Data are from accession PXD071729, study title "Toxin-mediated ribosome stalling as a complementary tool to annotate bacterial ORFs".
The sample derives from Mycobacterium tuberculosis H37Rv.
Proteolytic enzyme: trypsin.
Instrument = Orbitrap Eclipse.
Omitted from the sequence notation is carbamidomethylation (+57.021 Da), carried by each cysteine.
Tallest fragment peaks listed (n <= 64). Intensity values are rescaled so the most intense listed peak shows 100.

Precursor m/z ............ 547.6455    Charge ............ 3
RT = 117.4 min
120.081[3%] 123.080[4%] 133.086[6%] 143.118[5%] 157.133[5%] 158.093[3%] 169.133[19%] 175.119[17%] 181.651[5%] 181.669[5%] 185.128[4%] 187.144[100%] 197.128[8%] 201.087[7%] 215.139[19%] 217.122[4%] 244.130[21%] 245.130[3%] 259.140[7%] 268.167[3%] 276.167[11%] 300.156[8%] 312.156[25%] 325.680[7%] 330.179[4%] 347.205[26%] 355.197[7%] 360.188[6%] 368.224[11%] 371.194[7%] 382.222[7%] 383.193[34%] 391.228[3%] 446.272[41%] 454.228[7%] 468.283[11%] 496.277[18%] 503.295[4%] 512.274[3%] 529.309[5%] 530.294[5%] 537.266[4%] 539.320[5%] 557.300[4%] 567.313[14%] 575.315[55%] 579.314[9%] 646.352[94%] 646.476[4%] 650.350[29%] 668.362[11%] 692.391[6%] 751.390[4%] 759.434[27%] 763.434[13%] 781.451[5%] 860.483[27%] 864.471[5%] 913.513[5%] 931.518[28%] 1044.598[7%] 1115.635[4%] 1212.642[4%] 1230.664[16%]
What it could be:
1) TLPVDALATLAEVATR | secure, 99%
Modifications: none
Formula: C72H125N19O24
Theoretical neutral mass: 1639.9145 Da
Bonds covered: 13 of 15
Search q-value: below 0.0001
Protein match: Conserved protein (Rv3813c, O07810)
Species: Mycobacterium tuberculosis
Residues whose order the peaks leave open: T1-L2, P3-V4
Labelled peaks: 175.119 is y1; 276.167 is y2; 347.205 is y3; 446.272 is y4; 575.315 is y5; 646.352 is y6; 759.434 is y7; 860.483 is y8; 931.518 is y9; 1044.598 is y10; 1115.635 is y11; 1230.664 is y12; 215.139 is b2; 781.451 is b8; 158.093 is y1-NH3; 259.140 is y2-NH3; 330.179 is y3-NH3; 557.300 is y5-H2O; 913.513 is y9-H2O; 197.128 is b2-H2O; 579.314 is b6-H2O; 692.391 is b7-H2O; 763.434 is b8-H2O; 187.144 is a2; 157.133 is internal-AL-CO; 185.128 is internal-AL; 201.087 is internal-AE; 300.156 is internal-DAL; 312.156 is internal-PVD; 371.194 is internal-DALA; 383.193 is internal-PVDA; 496.277 is internal-PVDAL; 567.313 is internal-PVDALA